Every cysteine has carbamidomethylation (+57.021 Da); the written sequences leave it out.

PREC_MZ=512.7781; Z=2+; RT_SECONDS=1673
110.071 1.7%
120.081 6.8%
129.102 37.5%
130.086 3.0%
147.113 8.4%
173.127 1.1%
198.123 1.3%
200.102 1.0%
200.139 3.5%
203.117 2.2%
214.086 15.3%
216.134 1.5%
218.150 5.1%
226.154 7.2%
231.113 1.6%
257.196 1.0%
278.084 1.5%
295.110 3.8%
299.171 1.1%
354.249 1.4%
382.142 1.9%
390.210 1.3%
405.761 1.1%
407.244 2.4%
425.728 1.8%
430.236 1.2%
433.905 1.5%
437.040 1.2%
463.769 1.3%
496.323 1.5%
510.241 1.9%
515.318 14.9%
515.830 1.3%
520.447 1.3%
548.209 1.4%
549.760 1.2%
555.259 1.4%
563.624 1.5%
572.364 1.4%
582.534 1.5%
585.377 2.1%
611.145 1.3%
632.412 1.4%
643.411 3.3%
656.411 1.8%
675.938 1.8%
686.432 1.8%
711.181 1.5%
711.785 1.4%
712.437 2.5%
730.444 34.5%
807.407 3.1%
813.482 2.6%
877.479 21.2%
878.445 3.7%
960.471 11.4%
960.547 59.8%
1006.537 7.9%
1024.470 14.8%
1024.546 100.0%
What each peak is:
m/z 1024.546: p
m/z 129.102: y1-H2O
m/z 730.444: y7
m/z 877.479: y8
m/z 515.318: y5
m/z 147.113: y1
m/z 120.081: F immonium
m/z 218.150: y2
m/z 295.110: b2
m/z 878.445: b8
m/z 200.139: y2-H2O
m/z 643.411: y6
m/z 807.407: b7
m/z 130.086: y1-NH3
m/z 813.482: y8-CH4SO
m/z 712.437: y7-H2O
m/z 382.142: b3
m/z 510.241: b4
m/z 231.113: b2-CH4SO
m/z 430.236: y8-H2O²⁺
Interpretation: FM[Oxidation]SKPSIAK
Chance of being right: 0.99
Mods: oxidation on M2 | Chemical formula: C46H77N11O13S | Calculated monoisotopic mass: 1023.5423 Da | Precursor error: -0.6 ppm | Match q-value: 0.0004 | Precursor neutral mass: 1023.542 Da

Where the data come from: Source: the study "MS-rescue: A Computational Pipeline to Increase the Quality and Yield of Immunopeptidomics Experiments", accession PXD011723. Species sampled: Homo sapiens. The peptides went into the measurement without being digested by a protease. Instrument of acquisition: Orbitrap Fusion Lumos.